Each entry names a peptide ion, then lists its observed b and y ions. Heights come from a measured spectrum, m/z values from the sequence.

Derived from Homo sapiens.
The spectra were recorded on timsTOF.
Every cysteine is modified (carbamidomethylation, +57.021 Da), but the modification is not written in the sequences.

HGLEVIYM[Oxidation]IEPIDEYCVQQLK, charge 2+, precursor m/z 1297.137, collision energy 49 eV
437.2143	82	b4
536.2827	45	b5
938.4764	26	y7
1072.5496	68	b9
1201.5922	38	b10
1298.6449	100	b11
1392.6827	60	y11

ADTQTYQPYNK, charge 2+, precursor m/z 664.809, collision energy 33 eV
261.1557	11	y2
288.1190	6	b3
416.1776	7	b4
424.2191	8	y3
517.2253	12	b5
521.2719	100	y4
649.3304	13	y5
680.2886	12	b6
808.3472	12	b7
812.3937	23	y6
905.4000	10	b8
913.4414	85	y7
1041.5000	3	y8
1068.4633	6	b9
1142.5476	7	y9
1182.5062	12	b10
1257.5746	6	y10

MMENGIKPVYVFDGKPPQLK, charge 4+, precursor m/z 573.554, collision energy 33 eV
243.1577	25	y4++
263.0883	18	b2
291.6841	14	y5++
355.7316	37	y6++
384.2423	13	y7++
388.2554	18	y3
392.1308	13	b3
485.3082	22	y4
506.1738	19	b4
515.2900	26	y9++
563.1953	28	b5
564.8242	24	y10++
582.3610	100	y5
631.8172	11	b11++
646.3559	22	y11++
676.2793	30	b6
695.8901	17	y12++
705.3514	17	b12++
710.4559	27	y6
744.4165	24	y13++
767.4774	19	y7
808.4640	21	y14++
855.4231	6	b15++
882.5043	49	y8
950.5382	31	y17++
952.4759	12	b17++
1000.4954	18	b9
1029.5728	19	y9
1262.6272	7	b11
1291.7045	15	y11

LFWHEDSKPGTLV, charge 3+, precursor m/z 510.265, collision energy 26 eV
261.1598	40	b2
541.7775	100	y10++
634.8171	39	y11++
701.4192	45	y7
706.3539	60	b12++
708.3513	70	y12++
816.4462	27	y8
828.3675	37	b6
945.4888	28	y9